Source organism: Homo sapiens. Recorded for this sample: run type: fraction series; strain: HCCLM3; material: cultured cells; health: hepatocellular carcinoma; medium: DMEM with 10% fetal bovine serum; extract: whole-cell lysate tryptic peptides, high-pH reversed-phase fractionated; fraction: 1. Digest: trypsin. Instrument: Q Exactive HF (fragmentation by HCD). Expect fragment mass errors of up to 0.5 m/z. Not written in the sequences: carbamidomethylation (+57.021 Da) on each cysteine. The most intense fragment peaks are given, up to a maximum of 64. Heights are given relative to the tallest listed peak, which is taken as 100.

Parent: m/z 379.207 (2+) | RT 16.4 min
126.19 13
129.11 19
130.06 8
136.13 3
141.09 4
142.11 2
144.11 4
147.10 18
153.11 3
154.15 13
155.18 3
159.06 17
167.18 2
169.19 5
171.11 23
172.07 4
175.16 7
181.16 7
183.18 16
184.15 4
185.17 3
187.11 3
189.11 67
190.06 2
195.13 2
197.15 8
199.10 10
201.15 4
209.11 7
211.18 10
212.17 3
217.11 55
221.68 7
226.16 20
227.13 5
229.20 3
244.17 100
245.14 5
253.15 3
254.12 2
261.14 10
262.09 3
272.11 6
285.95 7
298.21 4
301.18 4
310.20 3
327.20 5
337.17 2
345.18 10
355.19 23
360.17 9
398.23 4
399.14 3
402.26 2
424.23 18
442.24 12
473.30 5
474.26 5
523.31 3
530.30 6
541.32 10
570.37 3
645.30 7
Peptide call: ESSPLPK
Chance of being right: 0.75
Neutral mass: 756.399 Da
Labelled peaks:
126.19 13 ?
129.11 19 y1-H2O
130.06 8 ?
136.13 3 ?
141.09 4 ?
142.11 2 ?
144.11 4 ?
147.10 18 y1
153.11 3 ?
154.15 13 ?
155.18 3 ?
159.06 17 ?
167.18 2 ?
169.19 5 ?
171.11 23 ?
172.07 4 ?
175.16 7 ?
181.16 7 ?
183.18 16 ?
184.15 4 ?
185.17 3 ?
187.11 3 ?
189.11 67 a2
190.06 2 ?
195.13 2 ?
197.15 8 ?
199.10 10 b2-H2O
201.15 4 ?
209.11 7 ?
211.18 10 ?
212.17 3 ?
217.11 55 b2
221.68 7 ?
226.16 20 y2-H2O
227.13 5 ?
229.20 3 ?
244.17 100 y2
245.14 5 ?
253.15 3 ?
254.12 2 ?
261.14 10 ?
262.09 3 ?
272.11 6 ?
285.95 7 ?
298.21 4 ?
301.18 4 ?
310.20 3 ?
327.20 5 ?
337.17 2 ?
345.18 10 ?
355.19 23 ?
360.17 9 ?
398.23 4 ?
399.14 3 ?
402.26 2 ?
424.23 18 ?
442.24 12 ?
473.30 5 ?
474.26 5 ?
523.31 3 y5-H2O
530.30 6 ?
541.32 10 y5
570.37 3 ?
645.30 7 ?